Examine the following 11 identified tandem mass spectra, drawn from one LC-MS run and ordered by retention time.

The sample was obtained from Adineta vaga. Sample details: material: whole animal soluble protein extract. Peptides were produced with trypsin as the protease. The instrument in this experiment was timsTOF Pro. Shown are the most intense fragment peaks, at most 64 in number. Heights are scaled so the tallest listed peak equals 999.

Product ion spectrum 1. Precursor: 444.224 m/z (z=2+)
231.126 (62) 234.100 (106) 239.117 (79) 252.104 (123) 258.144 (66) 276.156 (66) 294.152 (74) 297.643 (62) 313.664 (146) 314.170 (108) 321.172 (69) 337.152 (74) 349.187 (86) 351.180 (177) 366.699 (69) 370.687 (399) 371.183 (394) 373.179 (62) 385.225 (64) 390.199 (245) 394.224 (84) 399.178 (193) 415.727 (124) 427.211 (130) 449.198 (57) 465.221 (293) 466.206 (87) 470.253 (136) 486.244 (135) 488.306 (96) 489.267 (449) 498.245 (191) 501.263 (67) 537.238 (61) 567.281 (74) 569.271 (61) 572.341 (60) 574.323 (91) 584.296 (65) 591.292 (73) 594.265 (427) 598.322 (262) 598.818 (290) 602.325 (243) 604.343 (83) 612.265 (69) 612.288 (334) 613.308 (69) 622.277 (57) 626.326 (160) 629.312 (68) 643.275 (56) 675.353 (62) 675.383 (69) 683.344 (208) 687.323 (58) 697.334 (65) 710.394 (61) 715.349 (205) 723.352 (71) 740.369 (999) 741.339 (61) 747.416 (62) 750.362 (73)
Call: FGGHVNEK (prob. 99%)
Calculated monoisotopic mass: 886.4297 Da; Explained intensity: 48%; Cleavages seen: 7 of 7; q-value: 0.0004; Observed mass: 886.433 Da; Order taken from the database: none
Peaks accounted for: 258.14 (y2-H2O), 276.16 (y2), 297.64 (b6-H2O²⁺), 313.66 (y5²⁺), 351.18 (int. HVN), 370.69 (y7²⁺), 371.18 (a4), 390.20 (y3), 399.18 (b4), 470.25 (a5), 489.27 (y4), 498.25 (b5), 584.30 (a6), 612.29 (b6), 626.33 (y5), 683.34 (y6), 723.35 (y7-NH3), 740.37 (y7), 741.34 (b7)

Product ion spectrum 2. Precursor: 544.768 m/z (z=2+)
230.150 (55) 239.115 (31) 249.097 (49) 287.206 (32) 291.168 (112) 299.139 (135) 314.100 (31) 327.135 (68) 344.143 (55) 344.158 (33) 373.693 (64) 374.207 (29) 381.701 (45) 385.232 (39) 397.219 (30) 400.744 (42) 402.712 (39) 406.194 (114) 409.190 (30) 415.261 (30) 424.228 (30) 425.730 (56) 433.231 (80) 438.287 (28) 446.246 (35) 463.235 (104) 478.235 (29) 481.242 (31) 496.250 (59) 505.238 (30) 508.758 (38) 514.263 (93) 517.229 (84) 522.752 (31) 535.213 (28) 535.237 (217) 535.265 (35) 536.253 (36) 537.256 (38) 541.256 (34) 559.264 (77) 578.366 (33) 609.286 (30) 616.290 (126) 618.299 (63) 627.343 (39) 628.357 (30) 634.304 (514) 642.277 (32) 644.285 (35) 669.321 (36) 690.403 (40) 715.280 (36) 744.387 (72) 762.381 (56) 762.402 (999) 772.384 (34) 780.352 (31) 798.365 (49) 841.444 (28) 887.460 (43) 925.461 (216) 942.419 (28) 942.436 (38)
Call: YYKVEDSGK (prob. 99%)
Calculated monoisotopic mass: 1087.5186 Da; Explained intensity: 62%; Cleavages seen: 7 of 8; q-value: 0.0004; Observed mass: 1087.521 Da; Order taken from the database: S7-G8
Peaks accounted for: 291.17 (y3), 299.14 (a2), 327.14 (b2), 344.14 (int. VED), 381.70 (y7²⁺), 406.19 (y4), 463.24 (y8²⁺), 517.23 (y5-H2O), 535.24 (y5), 536.25 (prec-NH3²⁺), 616.29 (y6-H2O), 634.30 (y6), 744.39 (y7-H2O), 762.40 (y7), 780.35 (b6-H2O), 798.37 (b6), 925.46 (y8), 942.42 (b8)

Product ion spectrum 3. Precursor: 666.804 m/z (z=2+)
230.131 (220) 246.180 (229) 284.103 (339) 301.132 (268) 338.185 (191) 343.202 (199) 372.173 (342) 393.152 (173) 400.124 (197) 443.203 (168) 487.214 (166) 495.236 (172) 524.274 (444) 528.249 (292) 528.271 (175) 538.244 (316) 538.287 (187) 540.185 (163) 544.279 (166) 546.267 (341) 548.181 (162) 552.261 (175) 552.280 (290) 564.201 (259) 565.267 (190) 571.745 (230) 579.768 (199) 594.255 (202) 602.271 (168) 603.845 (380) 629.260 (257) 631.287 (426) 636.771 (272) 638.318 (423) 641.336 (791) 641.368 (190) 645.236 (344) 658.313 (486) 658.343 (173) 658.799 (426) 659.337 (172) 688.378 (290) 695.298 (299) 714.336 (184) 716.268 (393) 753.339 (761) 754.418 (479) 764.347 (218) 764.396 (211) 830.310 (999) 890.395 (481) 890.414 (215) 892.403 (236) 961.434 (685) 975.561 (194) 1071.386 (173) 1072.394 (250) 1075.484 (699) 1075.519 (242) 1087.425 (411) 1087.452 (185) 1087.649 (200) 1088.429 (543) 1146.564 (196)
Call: AWNAHDNYDVK (prob. 99%)
Calculated monoisotopic mass: 1331.5895 Da; Explained intensity: 34%; Cleavages seen: 8 of 10; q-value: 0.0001; Observed mass: 1331.593 Da; Order taken from the database: Y8-D9, V10-K11
Peaks accounted for: 230.13 (a2), 246.18 (y2), 343.20 (y3-H2O), 372.17 (b3), 443.20 (b4), 524.27 (y4), 538.24 (y9²⁺), 631.29 (y10²⁺), 638.32 (y5), 695.30 (b6), 753.34 (y6), 890.40 (y7), 961.43 (y8), 1075.48 (y9), 1087.43 (b9), 1088.43 (b9 13C)

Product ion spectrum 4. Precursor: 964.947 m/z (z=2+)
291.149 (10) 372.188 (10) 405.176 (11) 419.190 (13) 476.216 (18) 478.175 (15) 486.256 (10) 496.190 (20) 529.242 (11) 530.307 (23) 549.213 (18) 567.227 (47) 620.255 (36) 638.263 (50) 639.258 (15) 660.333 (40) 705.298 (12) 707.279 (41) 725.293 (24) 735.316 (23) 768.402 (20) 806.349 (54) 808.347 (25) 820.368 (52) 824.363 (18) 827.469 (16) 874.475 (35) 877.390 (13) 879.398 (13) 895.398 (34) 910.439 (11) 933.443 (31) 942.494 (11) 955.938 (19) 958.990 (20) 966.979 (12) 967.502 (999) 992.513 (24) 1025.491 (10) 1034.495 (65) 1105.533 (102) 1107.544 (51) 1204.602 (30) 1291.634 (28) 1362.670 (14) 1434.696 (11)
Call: ATYC[Carbamidomethyl]AASVATLC[Carbamidomethyl]QLEDR (prob. 99%)
Calculated monoisotopic mass: 1927.8768 Da; Explained intensity: 35%; Cleavages seen: 10 of 16; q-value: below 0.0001; Observed mass: 1927.879 Da; Order taken from the database: A1-C4, Q13-L14, E15-R17
Peaks accounted for: 419.19 (y3), 478.18 (b4-H2O), 496.19 (b4), 549.21 (b5-H2O), 567.23 (b5), 620.26 (b6-H2O), 638.26 (b6), 660.33 (y5), 707.28 (b7-H2O), 725.29 (b7), 806.35 (b8-H2O), 820.37 (y6), 824.36 (b8), 877.39 (b9-H2O), 895.40 (b9), 933.44 (y7), 955.94 (prec-H2O²⁺), 1034.50 (y8), 1105.53 (y9), 1204.60 (y10), 1291.63 (y11), 1362.67 (y12)

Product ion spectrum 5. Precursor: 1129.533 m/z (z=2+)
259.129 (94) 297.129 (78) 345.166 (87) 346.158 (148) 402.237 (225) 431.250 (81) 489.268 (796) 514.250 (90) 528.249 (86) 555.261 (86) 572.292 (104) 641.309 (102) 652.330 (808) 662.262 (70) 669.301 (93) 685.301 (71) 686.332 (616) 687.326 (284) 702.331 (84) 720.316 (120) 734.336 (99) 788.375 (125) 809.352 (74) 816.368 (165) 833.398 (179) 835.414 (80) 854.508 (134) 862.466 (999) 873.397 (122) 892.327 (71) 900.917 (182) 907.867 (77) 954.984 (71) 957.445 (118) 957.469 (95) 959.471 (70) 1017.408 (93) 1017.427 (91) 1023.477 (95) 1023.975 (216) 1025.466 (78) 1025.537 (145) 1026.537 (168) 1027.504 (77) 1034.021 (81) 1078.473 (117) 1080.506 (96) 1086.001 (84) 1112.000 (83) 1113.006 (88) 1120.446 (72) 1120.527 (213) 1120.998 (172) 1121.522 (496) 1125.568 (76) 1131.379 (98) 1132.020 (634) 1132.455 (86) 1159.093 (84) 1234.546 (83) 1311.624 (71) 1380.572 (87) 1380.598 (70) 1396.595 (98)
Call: VNMLGGNFGGGDNYPIYSGPTK (prob. 99%)
Calculated monoisotopic mass: 2257.0474 Da; Explained intensity: 50%; Cleavages seen: 11 of 21; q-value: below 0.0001; Observed mass: 2257.051 Da; Order taken from the database: V1-M3, G11-N13, P15-I16, G19-K22
Peaks accounted for: 345.17 (b3), 402.24 (y4), 489.27 (y5), 555.26 (b6-NH3), 572.29 (b6), 652.33 (y6), 669.30 (b7-NH3), 686.33 (b7), 816.37 (b8-NH3), 833.40 (b8), 862.47 (y8), 873.40 (b9-NH3), 900.92 (y18²⁺), 957.45 (y19²⁺), 1025.54 (y9), 1026.54 (y9 13C), 1120.53 (prec-H2O²⁺), 1311.62 (y12), 1396.60 (b14)

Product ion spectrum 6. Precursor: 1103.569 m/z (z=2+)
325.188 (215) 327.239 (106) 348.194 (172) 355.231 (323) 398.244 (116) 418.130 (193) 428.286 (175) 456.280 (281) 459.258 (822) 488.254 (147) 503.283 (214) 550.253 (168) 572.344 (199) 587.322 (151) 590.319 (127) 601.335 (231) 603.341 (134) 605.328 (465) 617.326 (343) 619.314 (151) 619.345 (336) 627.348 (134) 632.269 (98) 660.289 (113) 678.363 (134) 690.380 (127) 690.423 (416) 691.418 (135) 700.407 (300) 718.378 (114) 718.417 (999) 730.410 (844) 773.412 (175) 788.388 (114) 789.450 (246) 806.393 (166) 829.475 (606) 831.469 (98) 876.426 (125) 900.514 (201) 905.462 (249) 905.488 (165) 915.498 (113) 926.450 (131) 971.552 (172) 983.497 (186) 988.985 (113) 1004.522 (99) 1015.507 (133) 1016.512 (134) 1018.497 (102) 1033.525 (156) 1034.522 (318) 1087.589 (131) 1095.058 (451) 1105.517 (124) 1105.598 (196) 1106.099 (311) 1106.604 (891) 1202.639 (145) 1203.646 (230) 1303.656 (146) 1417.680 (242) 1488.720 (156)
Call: GLAITYVADESDAAVLNEVQK (prob. 99%)
Calculated monoisotopic mass: 2205.1165 Da; Explained intensity: 47%; Cleavages seen: 12 of 20; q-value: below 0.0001; Observed mass: 2205.123 Da; Order taken from the database: G1-I4, D9-E10, S11-D12, E18-K21
Peaks accounted for: 327.24 (a4), 355.23 (b4), 428.29 (a5), 456.28 (b5), 503.28 (y4), 601.34 (b6-H2O), 617.33 (y5), 619.35 (b6), 690.42 (a7), 700.41 (b7-H2O), 718.42 (b7), 730.41 (y6), 789.45 (b8), 829.48 (y7), 900.51 (y8), 926.45 (y17²⁺), 971.55 (y9), 1015.51 (b10-H2O), 1016.51 (b10-H2O 13C), 1033.53 (b10), 1095.06 (prec-NH3²⁺), 1417.68 (y13), 1488.72 (y14)

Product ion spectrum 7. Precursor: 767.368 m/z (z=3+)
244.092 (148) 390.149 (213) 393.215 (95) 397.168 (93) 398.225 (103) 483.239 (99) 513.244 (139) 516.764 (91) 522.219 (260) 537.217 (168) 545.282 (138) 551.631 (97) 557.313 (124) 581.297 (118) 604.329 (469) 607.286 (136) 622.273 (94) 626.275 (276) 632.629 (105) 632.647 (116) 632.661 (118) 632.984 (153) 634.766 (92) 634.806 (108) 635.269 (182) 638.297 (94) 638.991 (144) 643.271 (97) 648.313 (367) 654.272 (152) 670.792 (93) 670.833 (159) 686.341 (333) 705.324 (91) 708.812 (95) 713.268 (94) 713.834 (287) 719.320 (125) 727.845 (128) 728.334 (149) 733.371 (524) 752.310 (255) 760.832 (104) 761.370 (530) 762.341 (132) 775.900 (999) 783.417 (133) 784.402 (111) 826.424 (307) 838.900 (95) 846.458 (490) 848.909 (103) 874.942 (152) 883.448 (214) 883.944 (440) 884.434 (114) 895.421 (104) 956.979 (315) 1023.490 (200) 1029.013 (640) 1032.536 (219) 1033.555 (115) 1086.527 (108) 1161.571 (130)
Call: QDPEQDKAAREWIEAVTGEK (prob. 90%)
Calculated monoisotopic mass: 2299.1081 Da; Explained intensity: 37%; Cleavages seen: 9 of 19; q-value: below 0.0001; Observed mass: 2299.082 Da; Order taken from the database: P3-D6, K7-R10, V16-K20
Peaks accounted for: 244.09 (b2), 516.76 (y9²⁺), 581.30 (y10²⁺), 604.33 (y6), 626.28 (b11-NH3²⁺), 634.81 (b11²⁺), 686.34 (y12-NH3²⁺), 713.27 (b6), 719.32 (b12-NH3²⁺), 727.85 (b12²⁺), 733.37 (y7), 761.37 (prec-H2O³⁺), 846.46 (y8), 848.91 (b14²⁺), 884.43 (b15²⁺), 1029.01 (y18²⁺), 1032.54 (y9), 1086.53 (y19²⁺), 1161.57 (y10)

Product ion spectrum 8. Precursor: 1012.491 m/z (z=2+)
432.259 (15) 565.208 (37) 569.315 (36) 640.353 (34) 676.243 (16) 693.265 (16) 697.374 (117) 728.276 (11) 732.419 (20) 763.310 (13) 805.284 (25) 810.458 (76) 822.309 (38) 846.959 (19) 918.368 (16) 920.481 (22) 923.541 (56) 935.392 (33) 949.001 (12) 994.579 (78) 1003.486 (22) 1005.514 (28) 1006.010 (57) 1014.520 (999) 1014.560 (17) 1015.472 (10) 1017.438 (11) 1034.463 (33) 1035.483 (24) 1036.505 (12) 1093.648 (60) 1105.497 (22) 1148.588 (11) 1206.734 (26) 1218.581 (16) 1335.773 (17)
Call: QMC[Carbamidomethyl]ETLLLDDPIDYGLK (prob. 90%)
Calculated monoisotopic mass: 2022.9642 Da; Explained intensity: 4%; Cleavages seen: 4 of 16; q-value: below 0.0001; Observed mass: 2022.967 Da; Order taken from the database: Q1-L6, D10-K17
Peaks accounted for: 763.31 (b6), 920.48 (y8), 1003.49 (prec-H2O²⁺), 1035.48 (y9), 1148.59 (y10)

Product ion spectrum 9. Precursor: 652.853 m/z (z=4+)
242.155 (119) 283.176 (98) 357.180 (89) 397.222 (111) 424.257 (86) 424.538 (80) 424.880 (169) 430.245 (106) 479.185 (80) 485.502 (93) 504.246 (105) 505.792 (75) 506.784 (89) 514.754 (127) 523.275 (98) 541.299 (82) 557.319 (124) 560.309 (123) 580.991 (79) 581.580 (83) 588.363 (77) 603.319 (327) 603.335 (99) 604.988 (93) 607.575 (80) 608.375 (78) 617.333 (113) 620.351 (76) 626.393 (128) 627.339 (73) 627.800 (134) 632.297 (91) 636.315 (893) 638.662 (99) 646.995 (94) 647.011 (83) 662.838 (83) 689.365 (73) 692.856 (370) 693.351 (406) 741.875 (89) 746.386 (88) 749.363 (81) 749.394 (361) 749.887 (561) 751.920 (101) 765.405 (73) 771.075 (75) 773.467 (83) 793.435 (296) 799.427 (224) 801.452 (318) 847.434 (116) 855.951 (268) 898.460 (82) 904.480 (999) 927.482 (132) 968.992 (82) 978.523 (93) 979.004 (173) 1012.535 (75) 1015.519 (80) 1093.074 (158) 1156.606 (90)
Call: AIIQDLFPNVLLPEHDYGELRR (prob. 90%)
Calculated monoisotopic mass: 2607.3809 Da; Explained intensity: 53%; Cleavages seen: 9 of 21; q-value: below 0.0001; Observed mass: 2607.383 Da; Order taken from the database: A1-I3, Q4-D5, L6-F7, P13-D16, Y17-R22
Peaks accounted for: 357.18 (int. IQD), 397.22 (y6²⁺), 424.26 (int. PNVL), 424.54 (y10³⁺), 504.25 (int. QDLF), 514.75 (y8-NH3²⁺), 541.30 (b5), 603.32 (y15³⁺), 627.80 (y10-NH3²⁺), 636.32 (y10²⁺), 692.86 (y11²⁺), 693.35 (y11²⁺ 13C), 749.39 (y12²⁺), 771.08 (y19³⁺), 793.44 (y6), 801.45 (b7), 847.43 (y14-NH3²⁺), 855.95 (y14²⁺), 904.48 (y15²⁺), 968.99 (y16-H2O²⁺), 1012.54 (b9)

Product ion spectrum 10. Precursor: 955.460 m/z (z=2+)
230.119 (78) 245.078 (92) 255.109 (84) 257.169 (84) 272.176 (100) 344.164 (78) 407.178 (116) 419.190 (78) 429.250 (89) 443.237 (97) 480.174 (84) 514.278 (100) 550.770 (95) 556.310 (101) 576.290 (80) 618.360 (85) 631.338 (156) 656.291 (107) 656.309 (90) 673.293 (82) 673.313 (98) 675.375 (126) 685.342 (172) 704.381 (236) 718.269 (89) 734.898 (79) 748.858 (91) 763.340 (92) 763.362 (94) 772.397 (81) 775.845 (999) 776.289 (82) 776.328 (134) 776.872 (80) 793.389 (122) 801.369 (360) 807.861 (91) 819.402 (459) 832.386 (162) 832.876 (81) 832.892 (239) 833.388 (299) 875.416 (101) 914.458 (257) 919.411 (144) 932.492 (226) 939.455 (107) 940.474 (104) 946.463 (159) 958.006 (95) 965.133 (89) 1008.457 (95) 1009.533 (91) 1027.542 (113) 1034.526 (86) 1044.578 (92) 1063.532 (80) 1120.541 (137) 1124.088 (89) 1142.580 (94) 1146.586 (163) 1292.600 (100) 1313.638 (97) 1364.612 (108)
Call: VFLPFADNMEDVDEIR (prob. 90%)
Calculated monoisotopic mass: 1908.8928 Da; Explained intensity: 27%; Cleavages seen: 5 of 15; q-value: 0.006; Observed mass: 1908.905 Da; Order taken from the database: V1-F2, P4-A6, D7-M9, E10-D11, V12-R16
Peaks accounted for: 429.25 (int. LPFA), 631.34 (y5), 675.38 (b6), 772.40 (b7-H2O), 775.85 (y13²⁺), 832.39 (y14²⁺), 832.89 (y14²⁺ 13C), 833.39 (y14²⁺ 13C2), 875.42 (y7), 946.46 (prec-H2O²⁺)

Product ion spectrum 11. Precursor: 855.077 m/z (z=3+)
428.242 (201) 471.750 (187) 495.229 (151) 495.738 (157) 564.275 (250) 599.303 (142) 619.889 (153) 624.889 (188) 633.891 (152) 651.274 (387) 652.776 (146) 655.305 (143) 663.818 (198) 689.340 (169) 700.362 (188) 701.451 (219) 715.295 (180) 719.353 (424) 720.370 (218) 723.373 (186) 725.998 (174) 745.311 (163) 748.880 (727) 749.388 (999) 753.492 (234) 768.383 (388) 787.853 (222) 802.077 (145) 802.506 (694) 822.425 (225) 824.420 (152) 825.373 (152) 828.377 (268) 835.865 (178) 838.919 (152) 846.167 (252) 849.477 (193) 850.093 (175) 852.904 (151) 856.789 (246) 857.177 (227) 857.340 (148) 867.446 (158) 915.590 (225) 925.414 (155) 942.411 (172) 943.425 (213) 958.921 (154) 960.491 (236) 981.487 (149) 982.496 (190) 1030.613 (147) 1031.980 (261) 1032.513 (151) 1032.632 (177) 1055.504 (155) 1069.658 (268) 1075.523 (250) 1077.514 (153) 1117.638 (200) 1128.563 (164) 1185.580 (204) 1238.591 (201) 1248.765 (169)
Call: YTEYSALNLAQAYDQLDQLGMR (prob. 90%)
Calculated monoisotopic mass: 2562.2061 Da; Explained intensity: 15%; Cleavages seen: 9 of 21; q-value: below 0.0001; Observed mass: 2562.209 Da; Order taken from the database: Y1-A6, A10-Q11, Q15-L16, D17-R22
Peaks accounted for: 471.75 (y8-H2O²⁺), 655.31 (y11²⁺), 715.30 (b6), 719.35 (y6), 828.38 (b7), 942.41 (b8), 960.49 (y8), 1055.50 (b9), 1075.52 (y9), 1238.59 (y10)
Likely co-fragmented peptide: LKLGEIVTTIPTIGFNVETVEYK (3+), giving 753.49 (b7), 768.38 (y6), 867.45 (y7), 981.49 (y8), 1128.56 (y9), 1185.58 (y10)